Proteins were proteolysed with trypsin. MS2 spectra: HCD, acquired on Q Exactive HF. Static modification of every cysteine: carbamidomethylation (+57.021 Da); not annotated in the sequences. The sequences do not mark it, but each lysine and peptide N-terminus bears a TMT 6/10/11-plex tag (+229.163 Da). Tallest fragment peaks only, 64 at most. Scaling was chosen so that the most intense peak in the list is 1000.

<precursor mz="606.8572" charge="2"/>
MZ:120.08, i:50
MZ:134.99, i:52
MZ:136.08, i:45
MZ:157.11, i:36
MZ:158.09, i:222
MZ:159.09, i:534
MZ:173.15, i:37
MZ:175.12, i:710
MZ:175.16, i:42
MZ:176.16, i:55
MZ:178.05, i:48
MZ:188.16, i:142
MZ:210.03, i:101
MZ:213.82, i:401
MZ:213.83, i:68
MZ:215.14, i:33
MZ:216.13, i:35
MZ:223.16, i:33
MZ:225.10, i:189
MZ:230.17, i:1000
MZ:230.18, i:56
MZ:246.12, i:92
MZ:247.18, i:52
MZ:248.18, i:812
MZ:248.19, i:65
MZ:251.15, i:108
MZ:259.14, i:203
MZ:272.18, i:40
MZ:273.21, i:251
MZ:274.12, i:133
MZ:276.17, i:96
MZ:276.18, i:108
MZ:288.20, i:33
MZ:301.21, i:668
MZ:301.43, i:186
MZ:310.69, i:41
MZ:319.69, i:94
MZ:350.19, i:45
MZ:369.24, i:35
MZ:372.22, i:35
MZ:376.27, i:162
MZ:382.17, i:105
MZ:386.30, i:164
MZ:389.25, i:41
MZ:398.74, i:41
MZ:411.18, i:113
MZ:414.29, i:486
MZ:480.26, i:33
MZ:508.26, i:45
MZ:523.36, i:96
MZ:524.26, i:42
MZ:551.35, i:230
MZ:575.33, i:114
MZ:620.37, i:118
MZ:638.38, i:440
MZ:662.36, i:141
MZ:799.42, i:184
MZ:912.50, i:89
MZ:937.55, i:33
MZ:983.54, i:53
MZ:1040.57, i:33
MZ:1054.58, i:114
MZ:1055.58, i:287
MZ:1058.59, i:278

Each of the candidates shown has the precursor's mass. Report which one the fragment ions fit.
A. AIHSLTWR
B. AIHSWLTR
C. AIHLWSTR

AIHSWLTR, labeled B.

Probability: 99%
Peak assignments: 175.12 is y1; 276.17 is y2; 389.25 is y3; 575.33 is y4; 662.36 is y5; 799.42 is y6; 912.50 is y7; 301.21 is b1; 414.29 is b2; 551.35 is b3; 638.38 is b4; 319.69 is b4^2+; 937.55 is b6; 157.11 is y1-H2O; 158.09 is y1-NH3; 259.14 is y2-NH3; 372.22 is y3-NH3; 620.37 is b4-H2O; 310.69 is b4-H2O^2+; 273.21 is a1; 386.30 is a2; 523.36 is a3; 215.14 is LT internal; 223.16 is IH-CO internal; 225.10 is HS internal; 246.12 is SW-CO internal; 251.15 is IH internal; 274.12 is SW internal; 411.18 is HSW internal; 524.26 is IHSW internal; 159.09 is immonium W; 230.17 is intact tag